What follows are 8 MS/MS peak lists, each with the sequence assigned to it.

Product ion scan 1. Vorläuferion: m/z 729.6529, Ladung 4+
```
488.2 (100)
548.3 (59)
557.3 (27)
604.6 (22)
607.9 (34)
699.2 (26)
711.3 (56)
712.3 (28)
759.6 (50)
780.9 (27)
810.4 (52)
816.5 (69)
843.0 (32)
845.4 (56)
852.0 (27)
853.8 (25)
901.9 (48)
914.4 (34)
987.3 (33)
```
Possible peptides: {"IGTGAPVYLAAVLEYLAAEVLELAGNAAR": 0.90}
Explained peaks: y5 (488.2), b16 2+ (816.5), y16 2+ (845.4), b8 or b15 2+ (759.6), y17 2+ (901.9), y9 (914.4), y19 2+ (987.3), b17-H2O 2+ (843.0), b17 2+ (852.0), y15 2+ (780.9), b12 2+ (557.3), y14 2+ (699.2)

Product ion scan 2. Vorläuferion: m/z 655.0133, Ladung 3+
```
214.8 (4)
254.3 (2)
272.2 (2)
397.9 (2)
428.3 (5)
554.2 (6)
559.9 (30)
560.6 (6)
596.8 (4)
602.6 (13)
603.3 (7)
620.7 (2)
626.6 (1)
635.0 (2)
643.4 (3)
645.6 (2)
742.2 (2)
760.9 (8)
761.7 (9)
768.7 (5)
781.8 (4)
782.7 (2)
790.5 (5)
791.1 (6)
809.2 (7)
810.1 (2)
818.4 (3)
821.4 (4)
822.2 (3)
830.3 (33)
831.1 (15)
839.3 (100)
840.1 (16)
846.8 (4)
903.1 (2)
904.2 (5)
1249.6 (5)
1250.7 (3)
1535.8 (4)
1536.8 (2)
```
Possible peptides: {"SAKPPSRPFGSGPPGDRPR": 0.99}
Explained peaks: y16 2+ (839.3), y16-H2O 2+ or y16-NH3 2+ (830.3), y16 3+ (559.9), y17 3+ (602.6), b16 2+ (768.7), y3 (428.3), y15 2+ (790.5), b13-NH3 (1249.6), b8 (821.4), y3 2+ (214.8), b17 2+ (846.8), b16 (1535.8), b13-NH3 13C (1250.7), y14 2+ (742.2), y2 (272.2), b16 13C (1536.8)

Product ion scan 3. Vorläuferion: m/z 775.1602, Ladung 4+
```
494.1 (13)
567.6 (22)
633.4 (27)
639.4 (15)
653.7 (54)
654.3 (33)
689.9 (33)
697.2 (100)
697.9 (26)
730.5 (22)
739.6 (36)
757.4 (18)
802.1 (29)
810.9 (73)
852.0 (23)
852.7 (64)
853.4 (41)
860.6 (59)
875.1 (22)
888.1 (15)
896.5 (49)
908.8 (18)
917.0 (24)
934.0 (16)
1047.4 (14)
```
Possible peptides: {"KGGAFTGEVSAEMLVNLSIPWVILGHSER": 0.90}
Explained peaks: y14 2+ (810.9), b17 2+ (852.7), y15 2+ (860.6), b18 2+ (896.5), b15 2+ (739.6), b14 2+ (689.9), y14-H2O 2+ (802.1), b13 2+ (633.4), y16 2+ (917.0), b8-H2O or b15-H2O 2+ (730.5), y18 2+ (1047.4)

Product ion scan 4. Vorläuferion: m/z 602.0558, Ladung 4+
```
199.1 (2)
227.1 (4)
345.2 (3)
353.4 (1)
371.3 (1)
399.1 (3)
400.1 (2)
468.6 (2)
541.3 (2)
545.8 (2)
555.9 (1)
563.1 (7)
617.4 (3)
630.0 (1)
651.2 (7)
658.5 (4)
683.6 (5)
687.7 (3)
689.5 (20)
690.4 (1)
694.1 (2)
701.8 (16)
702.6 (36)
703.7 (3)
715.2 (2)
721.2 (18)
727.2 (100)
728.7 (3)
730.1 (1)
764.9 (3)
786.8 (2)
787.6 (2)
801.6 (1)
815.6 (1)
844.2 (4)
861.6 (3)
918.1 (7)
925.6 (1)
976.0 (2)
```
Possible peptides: {"IIIDTYGGWGAHGGGAFSGKDPTK": 0.95}
Explained peaks: y22 3+ (727.2), y21 3+ (689.5), y22-H2O 3+ (721.2), y20 3+ (651.2), y18 3+ (563.1), b2 (227.1), y18 2+ (844.2), y19 3+ (617.4), y3 (345.2), y23 3+ (764.9), y15 2+ (694.1)

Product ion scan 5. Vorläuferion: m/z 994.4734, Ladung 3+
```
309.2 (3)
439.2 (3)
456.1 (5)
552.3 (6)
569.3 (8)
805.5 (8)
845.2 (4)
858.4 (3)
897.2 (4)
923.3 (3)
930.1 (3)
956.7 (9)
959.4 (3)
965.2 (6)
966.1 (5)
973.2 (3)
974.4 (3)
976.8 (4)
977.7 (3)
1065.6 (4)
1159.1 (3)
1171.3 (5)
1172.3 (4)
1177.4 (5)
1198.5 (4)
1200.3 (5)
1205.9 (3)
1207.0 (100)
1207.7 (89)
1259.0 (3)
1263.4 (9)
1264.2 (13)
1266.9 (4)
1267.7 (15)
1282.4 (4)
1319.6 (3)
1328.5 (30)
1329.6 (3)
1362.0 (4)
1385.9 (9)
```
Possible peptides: {"NPDEIPWAEAGAEYVVESTGVFTDKEK": 0.90}
Explained peaks: y22 2+ (1207.0), y24 2+ (1328.5), y23 2+ (1263.4), y26 3+ or y18-H2O 2+ (956.7), y25 2+ (1385.9), b5 (569.3), b5-NH3 (552.3), b4 (456.1), y20 2+ (1065.6), y17 2+ (930.1), b3-H2O (309.2), b4-NH3 (439.2)

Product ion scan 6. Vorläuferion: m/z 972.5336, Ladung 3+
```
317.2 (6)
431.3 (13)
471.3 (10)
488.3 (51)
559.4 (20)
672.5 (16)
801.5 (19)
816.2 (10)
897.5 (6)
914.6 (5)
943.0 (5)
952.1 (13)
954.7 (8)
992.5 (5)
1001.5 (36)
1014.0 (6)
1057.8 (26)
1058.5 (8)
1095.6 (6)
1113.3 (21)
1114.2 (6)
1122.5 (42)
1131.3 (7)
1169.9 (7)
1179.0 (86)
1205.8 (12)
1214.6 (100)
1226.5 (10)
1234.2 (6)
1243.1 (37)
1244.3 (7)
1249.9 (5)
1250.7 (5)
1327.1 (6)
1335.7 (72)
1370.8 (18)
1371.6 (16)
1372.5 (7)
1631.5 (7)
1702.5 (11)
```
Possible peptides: {"IGTGAPVYLAAVLEYLAAEVLELAGNAAR": 0.90}
Explained peaks: b24 2+ (1214.6), b23 2+ (1179.0), b27 2+ (1335.7), y5 (488.3), b22 2+ (1122.5), b25 2+ (1243.1), b20 2+ (1001.5), y6 (559.4), y8 (801.5), y7 (672.5), y4 (431.3), b24-H2O 2+ (1205.8), b16 2+ (816.2), y5-NH3 (471.3), b21 2+ (1058.5), y3 (317.2), b12-H2O (1095.6), b25-H2O 2+ (1234.2), y9-NH3 (897.5), b20-H2O 2+ (992.5), y9 (914.6), y24-H2O 2+ (1249.9)

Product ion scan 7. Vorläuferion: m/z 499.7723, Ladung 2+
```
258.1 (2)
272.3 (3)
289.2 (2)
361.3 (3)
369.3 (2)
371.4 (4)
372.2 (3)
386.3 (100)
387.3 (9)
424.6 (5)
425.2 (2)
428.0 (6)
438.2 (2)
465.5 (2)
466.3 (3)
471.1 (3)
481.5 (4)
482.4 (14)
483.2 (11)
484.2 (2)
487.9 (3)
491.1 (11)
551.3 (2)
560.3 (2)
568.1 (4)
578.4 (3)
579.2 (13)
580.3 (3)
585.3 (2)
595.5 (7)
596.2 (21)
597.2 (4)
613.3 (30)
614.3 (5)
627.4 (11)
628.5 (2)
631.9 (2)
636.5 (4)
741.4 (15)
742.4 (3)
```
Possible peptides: {"SGLNQIPNR": 0.85}
Explained peaks: y3 (386.3), b6 (613.3), b6-NH3 (596.2), y6 (741.4), prec-H2O 2+ (491.1), y5 (627.4), y3 13C (387.3), b6 13C (614.3), b6-NH3 13C (597.2), b4 (372.2), y6 13C (742.4), y3-NH3 (369.3), b3 (258.1), y5 13C (628.5), y2 (289.2)

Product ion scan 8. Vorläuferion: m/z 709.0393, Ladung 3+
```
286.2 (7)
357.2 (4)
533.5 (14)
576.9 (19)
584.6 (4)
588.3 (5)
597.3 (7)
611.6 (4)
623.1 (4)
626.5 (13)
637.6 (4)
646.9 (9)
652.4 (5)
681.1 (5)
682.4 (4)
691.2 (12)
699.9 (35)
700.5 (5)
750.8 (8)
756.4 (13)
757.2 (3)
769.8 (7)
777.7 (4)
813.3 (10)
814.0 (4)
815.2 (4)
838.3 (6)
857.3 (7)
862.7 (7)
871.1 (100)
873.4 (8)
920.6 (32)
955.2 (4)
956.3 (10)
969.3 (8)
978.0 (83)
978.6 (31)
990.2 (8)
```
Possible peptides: {"GLDVDNLFVSHIQVNQAQK": 0.99}
Explained peaks: y15 2+ (871.1), y17 2+ (978.0), y12 2+ (699.9), y16 2+ (920.6), y10 2+ (576.9), y9 2+ (533.5), y13 2+ (756.4), y11 2+ (626.5), y12-H2O 2+ or y12-NH3 2+ (691.2), y14 2+ (813.3), b18 2+ (990.2), y17-H2O 2+ or y17-NH3 2+ (969.3), b8-NH3 (857.3), b3 (286.2), b6-NH3 (597.3), y5 (588.3), a4 (357.2), y7 (815.2)

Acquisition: Species sampled: Oryza sativa. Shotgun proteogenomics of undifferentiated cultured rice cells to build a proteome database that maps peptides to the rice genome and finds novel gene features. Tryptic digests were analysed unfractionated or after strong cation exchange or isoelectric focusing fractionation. The enzyme used for digestion was trypsin. Data acquired on LTQ Orbitrap. MS2 resolution: low (0.5 m/z tolerance).